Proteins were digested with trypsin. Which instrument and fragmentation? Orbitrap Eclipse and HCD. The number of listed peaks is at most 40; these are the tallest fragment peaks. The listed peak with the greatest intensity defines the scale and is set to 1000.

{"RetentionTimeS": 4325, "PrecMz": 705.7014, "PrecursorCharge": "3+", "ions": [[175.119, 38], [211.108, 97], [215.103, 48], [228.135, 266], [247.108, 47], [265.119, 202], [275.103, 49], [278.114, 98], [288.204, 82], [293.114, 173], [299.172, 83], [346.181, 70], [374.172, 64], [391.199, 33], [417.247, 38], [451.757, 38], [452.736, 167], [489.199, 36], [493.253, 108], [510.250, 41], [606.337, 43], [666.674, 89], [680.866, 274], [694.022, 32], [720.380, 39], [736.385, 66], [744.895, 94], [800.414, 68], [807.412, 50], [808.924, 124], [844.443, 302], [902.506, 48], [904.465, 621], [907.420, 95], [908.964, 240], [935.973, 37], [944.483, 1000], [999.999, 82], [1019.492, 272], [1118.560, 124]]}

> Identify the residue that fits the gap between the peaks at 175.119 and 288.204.
Between the peaks lies a gap of 113.085, matching leucine or isoleucine (L/I), for which the residue mass is 113.084.

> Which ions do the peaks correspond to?
y1+	175.119
b2-NH3+	211.108
b2+	228.135
y2+	288.204
b3+	299.172
y3+	417.247
y7++	451.757
y11++	680.866
y12-NH3++	736.385
y12++	744.895
y13-NH3++	800.414
y13++	808.924
y14++	844.443
y7+	902.506
y15++	908.964
y16-NH3++	935.973
y16++	944.483
y17-NH3++	999.999

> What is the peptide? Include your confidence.
#1 VQAEAQQPVFDTLRDELR: confident, 99%

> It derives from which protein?
Plectin (LOC113834516, A0A8C2MMF7), residues 1282 to 1299.

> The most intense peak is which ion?
m/z 944.483 is identified as y16++, representing the last 16 residues (AEAQQPVFDTLRDELR), charge 2+.

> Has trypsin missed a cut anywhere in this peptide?
1, C-terminal to R14.